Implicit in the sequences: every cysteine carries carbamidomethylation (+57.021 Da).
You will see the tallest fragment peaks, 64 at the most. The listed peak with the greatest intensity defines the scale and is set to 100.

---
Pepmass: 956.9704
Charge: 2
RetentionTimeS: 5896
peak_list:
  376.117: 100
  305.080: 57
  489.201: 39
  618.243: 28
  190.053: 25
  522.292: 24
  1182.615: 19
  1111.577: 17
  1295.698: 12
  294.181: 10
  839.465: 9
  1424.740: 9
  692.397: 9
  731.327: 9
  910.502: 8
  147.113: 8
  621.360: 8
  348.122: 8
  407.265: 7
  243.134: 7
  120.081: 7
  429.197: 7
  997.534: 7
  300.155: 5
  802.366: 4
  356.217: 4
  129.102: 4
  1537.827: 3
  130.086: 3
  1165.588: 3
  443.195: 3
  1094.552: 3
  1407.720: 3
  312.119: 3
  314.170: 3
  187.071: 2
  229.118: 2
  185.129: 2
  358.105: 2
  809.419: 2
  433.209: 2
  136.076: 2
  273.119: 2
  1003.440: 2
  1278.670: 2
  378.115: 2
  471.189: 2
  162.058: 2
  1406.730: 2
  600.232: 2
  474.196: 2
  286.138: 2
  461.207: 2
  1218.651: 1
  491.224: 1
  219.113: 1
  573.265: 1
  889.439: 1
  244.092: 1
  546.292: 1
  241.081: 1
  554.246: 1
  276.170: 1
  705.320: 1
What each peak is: {"y4": 522.29, "y11": 1182.62, "y10": 1111.58, "y12": 1295.70, "y2": 294.18, "y7": 839.47, "y6": 692.40, "y8": 910.50, "y1": 147.11, "y5": 621.36, "y3": 407.27, "F immonium": 120.08, "y9": 997.53, "int(DAL)": 300.16, "y1-H2O": 129.10, "y1-NH3": 130.09, "y11-NH3": 1165.59, "y10-NH3": 1094.55, "int(FAVD)": 433.21, "int(ANS)": 273.12, "y12-NH3": 1278.67, "y13-NH3": 1406.73, "int(AVD)": 286.14, "y2-H2O": 276.17}
First choice: [+43.0058]-M[+15.9949]DALQLANSAFAVDLFK
Estimated confidence: 0.99
Mass error: -7.2 ppm
Explained intensity: 33%
Bond coverage: 12 of 16
Protein match: Serpin B5 (SERPINB5, P36952)
Residues: 1-17
Organism: Homo sapiens

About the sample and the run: Species: Homo sapiens. Proteins were subjected to digestion with trypsin. MS/MS fragmentation: HCD.